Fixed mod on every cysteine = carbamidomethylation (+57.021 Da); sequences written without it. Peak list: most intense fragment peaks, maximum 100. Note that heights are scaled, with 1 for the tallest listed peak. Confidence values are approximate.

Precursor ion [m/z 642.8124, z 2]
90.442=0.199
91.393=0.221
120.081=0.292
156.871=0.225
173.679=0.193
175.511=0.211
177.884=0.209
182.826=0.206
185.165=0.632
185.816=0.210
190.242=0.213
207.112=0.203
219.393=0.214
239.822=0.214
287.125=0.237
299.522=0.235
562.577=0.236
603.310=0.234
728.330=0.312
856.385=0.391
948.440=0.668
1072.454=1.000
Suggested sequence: VLSEQESAEHR
Confidence in the match: 90%
Modified residues: none
Molecular formula: C52H85N17O21
Theoretical neutral mass: 1283.6106 Da
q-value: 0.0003
Species: Pseudomonas aeruginosa
Neutral mass: 1283.610 Da
Peak identities:
1072.454 → y9
185.165 → a2
856.385 → y7
728.330 → y6

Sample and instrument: Sample source (organism): Pseudomonas aeruginosa BWHPSA046. Proteins were cut into peptides with trypsin. Measured on Q Exactive Plus. Fragment m/z values are singly charged equivalents where a charge could be assigned, and as recorded otherwise.